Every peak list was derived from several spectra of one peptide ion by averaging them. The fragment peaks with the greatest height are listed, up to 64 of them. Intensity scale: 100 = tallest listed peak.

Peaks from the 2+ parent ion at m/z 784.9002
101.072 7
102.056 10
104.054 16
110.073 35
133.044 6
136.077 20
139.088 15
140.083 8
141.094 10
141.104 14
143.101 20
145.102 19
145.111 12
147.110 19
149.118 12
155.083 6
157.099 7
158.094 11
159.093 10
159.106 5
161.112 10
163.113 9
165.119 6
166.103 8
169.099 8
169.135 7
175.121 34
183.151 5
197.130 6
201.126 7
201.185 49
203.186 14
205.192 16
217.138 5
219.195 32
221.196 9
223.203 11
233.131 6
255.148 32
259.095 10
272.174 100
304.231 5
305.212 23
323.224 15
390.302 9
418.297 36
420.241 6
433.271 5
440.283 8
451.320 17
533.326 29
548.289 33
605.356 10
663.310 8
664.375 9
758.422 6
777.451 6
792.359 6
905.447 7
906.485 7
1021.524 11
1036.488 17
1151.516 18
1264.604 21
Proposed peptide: [iTRAQ8plex]-IDMLEDFEPR, probability 0.99
Molecular formula: C62[13C]7H109N16[15N]O22S
Theoretical neutral mass: 1567.7859 Da
Share of listed intensity explained: 44%
Cleavages seen: 8 of 9
Source protein: GTPase HflX (hflX, P25519)
Location: 319-328
Order not fixed by the main ion series: F7-E8
Ion assignments: 102.056 is E immonium, 104.054 is M immonium, 158.094 is y1-17, 175.121 is y1, 255.148 is y2-17, 272.174 is y2, 305.212 is whole tag, 390.302 is a1, 418.297 is b1, 533.326 is b2, 548.289 is y4, 663.310 is y5, 664.375 is b3, 777.451 is b4, 792.359 is y6, 905.447 is y7, 906.485 is b5, 1021.524 is b6, 1036.488 is y8, 1151.516 is y9

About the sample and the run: Species sampled: Escherichia coli. Fragmentation | HCD.